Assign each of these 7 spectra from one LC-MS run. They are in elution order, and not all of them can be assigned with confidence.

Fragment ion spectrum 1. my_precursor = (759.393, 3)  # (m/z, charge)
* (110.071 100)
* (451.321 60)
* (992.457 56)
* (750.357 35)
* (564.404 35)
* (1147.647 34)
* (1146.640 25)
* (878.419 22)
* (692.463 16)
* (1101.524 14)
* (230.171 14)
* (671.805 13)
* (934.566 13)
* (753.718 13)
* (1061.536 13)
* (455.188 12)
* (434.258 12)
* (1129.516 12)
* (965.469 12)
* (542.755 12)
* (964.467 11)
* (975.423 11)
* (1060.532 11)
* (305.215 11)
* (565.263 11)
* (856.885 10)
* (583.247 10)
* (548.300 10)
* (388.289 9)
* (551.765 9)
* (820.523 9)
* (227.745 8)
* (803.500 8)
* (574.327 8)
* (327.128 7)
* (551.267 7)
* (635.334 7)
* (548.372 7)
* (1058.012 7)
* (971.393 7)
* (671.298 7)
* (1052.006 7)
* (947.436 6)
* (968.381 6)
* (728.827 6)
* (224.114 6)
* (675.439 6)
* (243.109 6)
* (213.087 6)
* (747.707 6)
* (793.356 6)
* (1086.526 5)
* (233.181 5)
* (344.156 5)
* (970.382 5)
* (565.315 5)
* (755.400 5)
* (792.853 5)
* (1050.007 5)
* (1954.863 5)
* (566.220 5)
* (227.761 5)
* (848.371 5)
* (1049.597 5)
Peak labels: 451.321 -> y1, 564.404 -> y2, 692.463 -> y3, 820.523 -> y4, 934.566 -> y5, 1049.597 -> y6, 1146.640 -> y7, 434.258 -> b1, 548.300 -> b2, 635.334 -> b3, 750.357 -> b4, 878.419 -> b5, 992.457 -> b6, 1129.516 -> b7, 565.263 -> b7++, 671.298 -> b9++, 675.439 -> y3-NH3, 803.500 -> y4-NH3, 565.315 -> y7-NH3++, 975.423 -> b6-NH3, 964.467 -> a6, 1101.524 -> a7, 213.087 -> internal-PD, 243.109 -> internal-QN, 327.128 -> internal-PDN, 455.188 -> internal-PDNQ, 583.247 -> internal-PDNQQ, 110.071 -> immonium H, 305.215 -> tag ion, 671.805 -> b9++ 13C, 965.469 -> a6 13C, 1147.647 -> y7 13C
Interpretation: [TMTpro]-ENSDQNHPDNQQLK[TMTpro] isolated at M+1
How sure: 0.99
PTMs: a TMTpro tag on the N-terminus and a TMTpro tag on K14 | Bonds covered: 13 of 13 | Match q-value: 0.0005 | From protein: Kinesin-like protein KIF15 (KIF15, Q9NS87)

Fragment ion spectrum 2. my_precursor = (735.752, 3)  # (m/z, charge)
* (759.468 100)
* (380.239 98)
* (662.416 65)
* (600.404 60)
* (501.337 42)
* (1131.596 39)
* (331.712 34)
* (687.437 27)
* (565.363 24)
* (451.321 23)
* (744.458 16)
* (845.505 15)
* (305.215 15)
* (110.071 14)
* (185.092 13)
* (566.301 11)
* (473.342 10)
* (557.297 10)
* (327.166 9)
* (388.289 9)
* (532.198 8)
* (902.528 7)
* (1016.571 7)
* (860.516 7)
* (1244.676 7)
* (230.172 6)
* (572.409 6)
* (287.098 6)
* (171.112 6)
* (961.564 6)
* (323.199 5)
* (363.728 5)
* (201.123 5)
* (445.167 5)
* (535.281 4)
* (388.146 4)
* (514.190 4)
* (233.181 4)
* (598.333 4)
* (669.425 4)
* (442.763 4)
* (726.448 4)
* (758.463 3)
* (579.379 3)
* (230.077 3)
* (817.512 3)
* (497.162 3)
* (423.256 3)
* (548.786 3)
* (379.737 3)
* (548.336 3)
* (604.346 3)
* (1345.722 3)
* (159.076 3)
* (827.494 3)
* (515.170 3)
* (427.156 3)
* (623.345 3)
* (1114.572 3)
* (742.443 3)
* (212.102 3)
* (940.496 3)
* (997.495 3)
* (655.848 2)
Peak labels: 451.321 -> y1, 565.363 -> y2, 662.416 -> y3, 331.712 -> y3++, 759.468 -> y4, 380.239 -> y4++, 860.516 -> y5, 961.564 -> y6, 501.337 -> b2, 600.404 -> b3, 687.437 -> b4, 744.458 -> b5, 845.505 -> b6, 902.528 -> b7, 1016.571 -> b8, 1131.596 -> b9, 1244.676 -> b10, 1345.722 -> b11, 548.336 -> y2-NH3, 323.199 -> y3-NH3++, 742.443 -> y4-NH3, 669.425 -> b4-H2O, 726.448 -> b5-H2O, 827.494 -> b6-H2O, 1114.572 -> b9-NH3, 473.342 -> a2, 572.409 -> a3, 817.512 -> a6, 159.076 -> internal-GT, 212.102 -> internal-PN, 230.077 -> internal-ND, 287.098 -> internal-GND, 388.146 -> internal-TGND, 305.215 -> tag ion
Interpretation: [TMTpro]-PVVSGTGNDITTPPNK[TMTpro]
How sure: 0.99
PTMs: a TMTpro tag on the N-terminus and a TMTpro tag on K16 | Bonds covered: 14 of 15 | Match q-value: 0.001 | From protein: Microtubule-associated protein 4 (MAP4, P27816)

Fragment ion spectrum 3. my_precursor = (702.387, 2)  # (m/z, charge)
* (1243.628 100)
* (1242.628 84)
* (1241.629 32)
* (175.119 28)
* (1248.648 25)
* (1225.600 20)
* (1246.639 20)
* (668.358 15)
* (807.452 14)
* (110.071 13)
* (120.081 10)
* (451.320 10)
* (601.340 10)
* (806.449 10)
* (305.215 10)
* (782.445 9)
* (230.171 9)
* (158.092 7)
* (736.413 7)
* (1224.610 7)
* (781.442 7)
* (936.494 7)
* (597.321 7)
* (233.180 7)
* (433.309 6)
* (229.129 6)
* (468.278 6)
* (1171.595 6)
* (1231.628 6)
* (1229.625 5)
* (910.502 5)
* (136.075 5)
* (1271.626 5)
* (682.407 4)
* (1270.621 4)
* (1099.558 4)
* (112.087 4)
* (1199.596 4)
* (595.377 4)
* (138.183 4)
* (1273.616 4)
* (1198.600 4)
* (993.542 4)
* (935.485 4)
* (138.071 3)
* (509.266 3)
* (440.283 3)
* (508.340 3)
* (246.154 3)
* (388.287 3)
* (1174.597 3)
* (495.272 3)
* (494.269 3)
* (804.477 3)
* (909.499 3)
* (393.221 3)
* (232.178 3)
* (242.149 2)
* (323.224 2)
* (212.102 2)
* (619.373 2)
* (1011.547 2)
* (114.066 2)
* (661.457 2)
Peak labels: 175.119 -> y1, 246.154 -> y2, 393.221 -> y3, 494.269 -> y4, 806.449 -> y7, 935.485 -> y8, 468.278 -> b1, 597.321 -> b2, 668.358 -> b3, 781.442 -> b4, 909.499 -> b5, 158.092 -> y1-NH3, 229.129 -> y2-NH3, 440.283 -> a1, 112.087 -> immonium R-NH3, 120.081 -> immonium F, 136.075 -> immonium Y, 305.215 -> tag ion, 782.445 -> b4 13C, 807.452 -> y7 13C, 910.502 -> b5 13C, 936.494 -> y8 13C
Interpretation: [TMTpro]-YEALQTFAR isolated at M+1
How sure: 0.99
PTMs: a TMTpro tag on the N-terminus | Bonds covered: 8 of 8 | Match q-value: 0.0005

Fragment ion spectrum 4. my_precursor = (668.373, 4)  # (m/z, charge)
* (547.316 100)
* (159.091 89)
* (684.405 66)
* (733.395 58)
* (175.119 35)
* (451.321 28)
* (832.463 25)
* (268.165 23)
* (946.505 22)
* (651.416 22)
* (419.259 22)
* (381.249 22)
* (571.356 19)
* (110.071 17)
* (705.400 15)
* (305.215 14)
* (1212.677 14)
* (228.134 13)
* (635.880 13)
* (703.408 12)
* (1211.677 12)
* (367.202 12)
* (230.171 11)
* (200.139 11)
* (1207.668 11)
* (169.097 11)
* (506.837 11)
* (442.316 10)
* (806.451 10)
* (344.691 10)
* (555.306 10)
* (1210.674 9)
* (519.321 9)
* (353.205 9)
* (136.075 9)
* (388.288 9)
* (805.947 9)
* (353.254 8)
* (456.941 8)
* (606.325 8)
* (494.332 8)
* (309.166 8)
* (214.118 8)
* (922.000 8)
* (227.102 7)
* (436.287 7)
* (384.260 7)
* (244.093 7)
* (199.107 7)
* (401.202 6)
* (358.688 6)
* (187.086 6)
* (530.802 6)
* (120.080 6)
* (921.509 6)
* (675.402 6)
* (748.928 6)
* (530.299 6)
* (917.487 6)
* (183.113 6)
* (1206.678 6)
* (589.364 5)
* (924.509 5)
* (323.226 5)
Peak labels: 451.321 -> y1, 442.316 -> y2++, 506.837 -> y3++, 571.356 -> y4++, 635.880 -> y5++, 684.405 -> y6++, 748.928 -> y7++, 805.947 -> y8++, 419.259 -> b1, 547.316 -> b2, 733.395 -> b3, 832.463 -> b4, 946.505 -> b5, 675.402 -> y6-H2O++, 519.321 -> a2, 705.400 -> a3, 199.107 -> internal-EP-CO, 200.139 -> internal-NL-CO, 214.118 -> internal-VN, 227.102 -> internal-EP, 228.134 -> internal-NL, 244.093 -> internal-NE, 917.487 -> internal-PEEEK[TMTpro], 159.091 -> immonium W, 305.215 -> tag ion, 806.451 -> y8++ 13C
Interpretation: [TMTpro]-NQWVNLNEPEEEK[TMTpro]K[TMTpro] isolated at M+1
How sure: 0.98
PTMs: a TMTpro tag on the N-terminus, a TMTpro tag on K13 and a TMTpro tag on K14 | Bonds covered: 13 of 13 | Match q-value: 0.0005 | From protein: Protein transport protein Sec16A (SEC16A, O15027)

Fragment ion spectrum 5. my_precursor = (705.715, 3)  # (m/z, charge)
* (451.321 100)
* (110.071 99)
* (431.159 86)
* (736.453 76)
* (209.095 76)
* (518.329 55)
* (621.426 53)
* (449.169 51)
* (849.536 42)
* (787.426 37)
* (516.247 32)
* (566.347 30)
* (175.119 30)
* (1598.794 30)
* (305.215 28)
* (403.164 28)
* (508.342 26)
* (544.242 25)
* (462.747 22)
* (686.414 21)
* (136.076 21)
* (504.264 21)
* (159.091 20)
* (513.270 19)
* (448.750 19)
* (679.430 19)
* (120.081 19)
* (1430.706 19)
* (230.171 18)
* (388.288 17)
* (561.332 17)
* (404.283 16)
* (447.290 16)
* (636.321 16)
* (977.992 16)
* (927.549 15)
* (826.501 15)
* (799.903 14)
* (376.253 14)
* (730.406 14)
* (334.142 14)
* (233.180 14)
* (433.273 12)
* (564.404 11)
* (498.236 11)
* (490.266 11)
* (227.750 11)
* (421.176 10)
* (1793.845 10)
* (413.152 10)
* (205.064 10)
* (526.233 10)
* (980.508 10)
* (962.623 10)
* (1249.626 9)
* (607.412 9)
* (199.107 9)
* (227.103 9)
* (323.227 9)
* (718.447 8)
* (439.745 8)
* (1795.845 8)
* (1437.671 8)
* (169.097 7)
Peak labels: 451.321 -> y1, 566.347 -> y2, 679.430 -> y3, 826.501 -> y4, 927.549 -> y5, 404.283 -> b1, 518.329 -> b2, 730.406 -> b4, 787.426 -> b5, 462.747 -> b6++, 513.270 -> b7++, 504.264 -> b7-H2O++, 636.321 -> b9-H2O++, 110.071 -> immonium H, 120.081 -> immonium F, 136.076 -> immonium Y, 305.215 -> tag ion
Interpretation: [TMTpro]-VNPN[Deamidated]GHTYTFIDK[TMTpro]
How sure: 0.98
PTMs: a TMTpro tag on the N-terminus, deamidation on N4 and a TMTpro tag on K13 | Bonds covered: 11 of 12 | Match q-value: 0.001 | From protein: Melanoma-associated antigen B2 (MAGEB2, O15479)

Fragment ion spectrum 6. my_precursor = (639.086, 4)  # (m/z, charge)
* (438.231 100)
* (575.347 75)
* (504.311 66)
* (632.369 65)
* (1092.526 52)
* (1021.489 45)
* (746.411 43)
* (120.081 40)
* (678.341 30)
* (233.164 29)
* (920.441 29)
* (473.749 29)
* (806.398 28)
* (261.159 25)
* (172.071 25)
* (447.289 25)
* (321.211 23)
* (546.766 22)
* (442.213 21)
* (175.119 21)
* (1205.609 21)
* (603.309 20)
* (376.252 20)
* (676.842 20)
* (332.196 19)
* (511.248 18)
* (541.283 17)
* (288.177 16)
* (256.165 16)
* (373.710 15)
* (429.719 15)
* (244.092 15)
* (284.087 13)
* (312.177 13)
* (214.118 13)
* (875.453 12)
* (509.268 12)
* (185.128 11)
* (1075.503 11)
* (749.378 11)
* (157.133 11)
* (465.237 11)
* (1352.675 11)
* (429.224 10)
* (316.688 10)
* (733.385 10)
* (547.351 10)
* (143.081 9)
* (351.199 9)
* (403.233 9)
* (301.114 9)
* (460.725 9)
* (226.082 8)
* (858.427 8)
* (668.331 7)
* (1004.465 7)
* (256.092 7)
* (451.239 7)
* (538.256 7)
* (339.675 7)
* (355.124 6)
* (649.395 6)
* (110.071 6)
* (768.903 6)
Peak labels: 175.119 -> y1, 442.213 -> y3, 541.283 -> y4, 678.341 -> y5, 339.675 -> y5++, 749.378 -> y6, 806.398 -> y7, 920.441 -> y8, 460.725 -> y8++, 1021.489 -> y9, 511.248 -> y9++, 1092.526 -> y10, 546.766 -> y10++, 1205.609 -> y11, 603.309 -> y11++, 1352.675 -> y12, 676.842 -> y12++, 733.385 -> y13++, 768.903 -> y14++, 376.252 -> b1, 447.289 -> b2, 504.311 -> b3, 575.347 -> b4, 632.369 -> b5, 746.411 -> b6, 875.453 -> b7, 1004.465 -> y9-NH3, 1075.503 -> y10-NH3, 538.256 -> y10-NH3++, 668.331 -> y12-NH3++, 858.427 -> b7-NH3, 547.351 -> a4, 143.081 -> internal-AA, 157.133 -> internal-AL-CO, 172.071 -> internal-GN, 185.128 -> internal-AL, 214.118 -> internal-VN, 226.082 -> internal-NE-H2O, 233.164 -> internal-LF-CO, 244.092 -> internal-NE, 256.165 -> internal-AAL, 261.159 -> internal-LF, 301.114 -> internal-GNE, 332.196 -> internal-ALF, 403.233 -> internal-AALF, 110.071 -> immonium H, 120.081 -> immonium F
Interpretation: [TMTpro]-AAGAGNEAAALFLATNGAHVNH[Oxidation]R
How sure: 0.50
Alternatives: anything else (confidence 0.50)

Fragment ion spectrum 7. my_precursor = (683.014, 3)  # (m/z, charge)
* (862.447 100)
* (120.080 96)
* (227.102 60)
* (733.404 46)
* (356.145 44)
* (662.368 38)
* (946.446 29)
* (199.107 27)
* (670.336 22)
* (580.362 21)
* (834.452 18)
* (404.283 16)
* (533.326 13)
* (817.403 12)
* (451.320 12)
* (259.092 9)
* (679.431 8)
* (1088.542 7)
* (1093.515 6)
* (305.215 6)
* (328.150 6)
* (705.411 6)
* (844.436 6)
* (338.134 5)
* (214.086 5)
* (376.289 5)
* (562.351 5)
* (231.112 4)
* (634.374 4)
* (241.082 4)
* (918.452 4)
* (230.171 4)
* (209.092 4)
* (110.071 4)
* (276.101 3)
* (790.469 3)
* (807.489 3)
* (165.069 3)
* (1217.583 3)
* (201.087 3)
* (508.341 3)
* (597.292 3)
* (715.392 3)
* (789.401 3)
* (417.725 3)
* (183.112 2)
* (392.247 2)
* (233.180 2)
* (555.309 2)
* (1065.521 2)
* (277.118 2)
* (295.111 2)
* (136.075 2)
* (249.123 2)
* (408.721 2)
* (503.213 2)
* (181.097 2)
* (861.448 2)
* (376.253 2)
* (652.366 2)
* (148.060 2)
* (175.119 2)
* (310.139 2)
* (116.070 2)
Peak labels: 451.320 -> y1, 580.362 -> y2, 679.431 -> y3, 807.489 -> y4, 392.247 -> b1, 555.309 -> b2, 670.336 -> b3, 817.403 -> b4, 946.446 -> b5, 1093.515 -> b6, 562.351 -> y2-H2O, 790.469 -> y4-NH3, 918.452 -> a5, 1065.521 -> a6, 120.080 -> immonium F, 136.075 -> immonium Y, 305.215 -> tag ion
Interpretation: [TMTpro]-SYDFEFM[Oxidation]QVEK[TMTpro]
How sure: 0.99
PTMs: a TMTpro tag on the N-terminus, oxidation on M7 and a TMTpro tag on K11 | Bonds covered: 10 of 10 | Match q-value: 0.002 | From protein: Vacuolar protein sorting-associated protein 26A (VPS26A, O75436)

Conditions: The origin of the sample is Homo sapiens. The digest was prepared with trypsin. Fragmentation: HCD.